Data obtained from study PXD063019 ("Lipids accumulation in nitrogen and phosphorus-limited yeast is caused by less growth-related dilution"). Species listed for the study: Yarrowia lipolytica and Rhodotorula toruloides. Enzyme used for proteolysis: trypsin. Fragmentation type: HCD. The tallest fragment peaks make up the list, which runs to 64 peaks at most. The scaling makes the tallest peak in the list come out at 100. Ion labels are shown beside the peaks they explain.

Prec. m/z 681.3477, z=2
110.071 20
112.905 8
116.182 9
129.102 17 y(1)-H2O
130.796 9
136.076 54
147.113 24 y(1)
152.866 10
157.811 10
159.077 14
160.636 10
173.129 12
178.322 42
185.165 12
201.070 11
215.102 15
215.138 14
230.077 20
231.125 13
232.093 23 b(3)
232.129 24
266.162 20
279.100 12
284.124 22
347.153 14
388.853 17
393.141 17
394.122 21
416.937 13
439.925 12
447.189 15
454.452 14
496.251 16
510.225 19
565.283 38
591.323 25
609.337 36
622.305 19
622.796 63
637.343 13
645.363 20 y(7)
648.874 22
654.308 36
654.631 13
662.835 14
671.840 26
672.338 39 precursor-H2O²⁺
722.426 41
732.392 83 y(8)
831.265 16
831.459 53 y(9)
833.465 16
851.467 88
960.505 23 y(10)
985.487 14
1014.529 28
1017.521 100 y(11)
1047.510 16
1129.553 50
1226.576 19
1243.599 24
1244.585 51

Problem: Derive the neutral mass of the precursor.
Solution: 1360.681 Da [(m/z − 1.00728) × 2].

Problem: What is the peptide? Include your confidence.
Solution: SGSLGEVSDAAAAVK [confident, 99%]
Likely co-fragmented peptide: KHETILEYDNV (2+, m/z 680.84): 232.129 -> y(2), 266.162 -> b(2), 496.251 -> b(4), 609.337 -> b(5), 722.426 -> b(6), 851.467 -> b(7), 1014.529 -> b(8), 1129.553 -> b(9), 1243.599 -> b(10)